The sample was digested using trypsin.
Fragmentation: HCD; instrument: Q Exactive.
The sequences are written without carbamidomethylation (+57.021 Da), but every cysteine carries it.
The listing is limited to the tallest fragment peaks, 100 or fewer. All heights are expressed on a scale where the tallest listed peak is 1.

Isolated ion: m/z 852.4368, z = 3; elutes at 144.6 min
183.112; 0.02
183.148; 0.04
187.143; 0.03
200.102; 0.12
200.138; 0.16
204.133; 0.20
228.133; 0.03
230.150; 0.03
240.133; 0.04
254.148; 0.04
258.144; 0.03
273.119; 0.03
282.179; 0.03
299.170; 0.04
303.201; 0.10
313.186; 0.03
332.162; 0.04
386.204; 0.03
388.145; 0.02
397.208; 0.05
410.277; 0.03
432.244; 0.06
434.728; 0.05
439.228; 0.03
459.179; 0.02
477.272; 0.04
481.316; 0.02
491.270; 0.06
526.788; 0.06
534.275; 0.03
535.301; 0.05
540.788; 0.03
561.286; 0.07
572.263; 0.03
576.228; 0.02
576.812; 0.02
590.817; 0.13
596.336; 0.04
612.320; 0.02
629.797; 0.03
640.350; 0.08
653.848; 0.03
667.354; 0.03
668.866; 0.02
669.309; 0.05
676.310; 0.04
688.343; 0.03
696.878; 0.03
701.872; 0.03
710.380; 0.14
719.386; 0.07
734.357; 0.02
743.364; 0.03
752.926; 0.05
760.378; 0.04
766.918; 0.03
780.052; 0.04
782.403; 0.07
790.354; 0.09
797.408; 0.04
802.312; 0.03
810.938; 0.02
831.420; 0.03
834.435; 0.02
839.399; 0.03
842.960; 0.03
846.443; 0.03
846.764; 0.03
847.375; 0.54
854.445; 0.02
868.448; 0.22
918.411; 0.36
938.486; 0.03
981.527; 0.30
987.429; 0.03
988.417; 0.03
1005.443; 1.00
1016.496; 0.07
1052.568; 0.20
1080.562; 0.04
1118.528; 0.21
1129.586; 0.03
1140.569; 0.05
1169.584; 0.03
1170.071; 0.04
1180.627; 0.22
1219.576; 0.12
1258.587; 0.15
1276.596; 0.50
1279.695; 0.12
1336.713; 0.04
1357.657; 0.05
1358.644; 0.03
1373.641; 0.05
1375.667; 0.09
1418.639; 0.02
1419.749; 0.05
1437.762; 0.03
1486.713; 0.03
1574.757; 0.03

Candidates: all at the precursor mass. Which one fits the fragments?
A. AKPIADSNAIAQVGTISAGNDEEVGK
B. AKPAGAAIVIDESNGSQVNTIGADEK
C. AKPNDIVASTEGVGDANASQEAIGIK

Answer: A (AKPIADSNAIAQVGTISAGNDEEVGK). Match counts for b and y ions: 33 for A, 2 for B and 1 for C.

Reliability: very strong, 99%
Peak annotations: b2-NH3 183.11, internal AQ 200.10, b2 200.14, y2 204.13, internal QV 228.13, internal VGT-H2O 240.13, internal VGT 258.14, internal SNA 273.12, internal PIA 282.18, internal NAI 299.17, y3 303.20, internal IAQ 313.19, internal SNAI 386.20, internal ADSN 388.15, internal PIAD 397.21, b4 410.28, y4 432.24, b9++ 434.73, b5 481.32, b10++ 491.27, b11++ 526.79, y5 561.29, b12++ 590.82, b6 596.34, y13-H2O++ 629.80, b13++ 640.35, b14++ 668.87, y6 676.31, b15-H2O++ 710.38, b15++ 719.39, y15-H2O++ 743.36, b16-H2O++ 766.92, y7 790.35, b8 797.41, p-NH3+++ 846.76, y8 847.38, b9 868.45, y9 918.41, b10 981.53, y10-H2O 987.43, y10-NH3 988.42, y10 1005.44, b11 1052.57, y11 1118.53, y24-H2O++ 1169.58, y24-NH3++ 1170.07, b12 1180.63, y12 1219.58, y13-H2O 1258.59, y13 1276.60, b13 1279.70, b14 1336.71, y14-H2O 1357.66, y14-NH3 1358.64, y14 1375.67, b15-H2O 1419.75, b15 1437.76, y16 1574.76